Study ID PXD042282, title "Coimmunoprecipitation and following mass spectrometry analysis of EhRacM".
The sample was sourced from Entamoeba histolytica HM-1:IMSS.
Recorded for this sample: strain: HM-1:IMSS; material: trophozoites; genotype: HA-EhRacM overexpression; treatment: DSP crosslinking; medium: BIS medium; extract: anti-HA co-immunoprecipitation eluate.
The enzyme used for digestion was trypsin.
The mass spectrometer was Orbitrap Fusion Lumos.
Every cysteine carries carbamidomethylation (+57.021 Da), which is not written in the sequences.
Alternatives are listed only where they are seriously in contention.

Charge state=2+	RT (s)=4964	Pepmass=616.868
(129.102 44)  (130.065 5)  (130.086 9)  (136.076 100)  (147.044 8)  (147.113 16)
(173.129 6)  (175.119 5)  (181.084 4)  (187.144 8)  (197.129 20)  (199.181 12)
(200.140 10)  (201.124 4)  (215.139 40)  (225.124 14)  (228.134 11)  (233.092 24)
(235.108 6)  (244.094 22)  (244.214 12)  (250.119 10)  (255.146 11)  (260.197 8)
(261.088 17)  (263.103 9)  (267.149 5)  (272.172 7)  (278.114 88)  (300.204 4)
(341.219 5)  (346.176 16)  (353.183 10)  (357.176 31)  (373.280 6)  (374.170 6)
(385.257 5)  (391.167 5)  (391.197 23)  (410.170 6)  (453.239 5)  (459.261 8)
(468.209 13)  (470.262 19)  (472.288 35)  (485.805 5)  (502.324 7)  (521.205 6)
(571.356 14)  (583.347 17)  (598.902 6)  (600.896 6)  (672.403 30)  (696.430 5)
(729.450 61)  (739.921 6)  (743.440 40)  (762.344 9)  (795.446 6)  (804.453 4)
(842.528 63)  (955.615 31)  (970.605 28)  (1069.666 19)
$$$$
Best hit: YNLLLNELLK (prob. 0.99)
Mods: none; Elemental formula: C58H97N13O16; Calculated mass: 1231.7176 Da; Matched intensity: 55%; Bond coverage: 8 of 9; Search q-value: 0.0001; Species: Entamoeba histolytica; Neutral mass: 1231.721 Da; Residues the ladder does not order: L5-N6
Ion assignments:
| m/z | ion |
|---|---|
| 136.08 | immonium Y |
| 278.11 | b(2) |
| 842.53 | y(7) |
| 729.45 | y(6) |
| 129.10 | y(1)-H2O |
| 357.18 | internal LNE |
| 955.62 | y(8) |
| 391.20 | b(3) |
| 244.09 | internal NE |
| 470.26 | internal LLNE |
| 1069.67 | y(9) |
| 261.09 | b(2)-NH3 |
| 147.11 | y(1) |
| 228.13 | internal NL |
| 200.14 | internal NL-CO |
| 250.12 | a(2) |
| 130.09 | y(1)-NH3 |
| 260.20 | y(2) |
| 502.32 | y(4) |
| 374.17 | b(3)-NH3 |
| 373.28 | y(3) |
| 341.22 | internal NLL |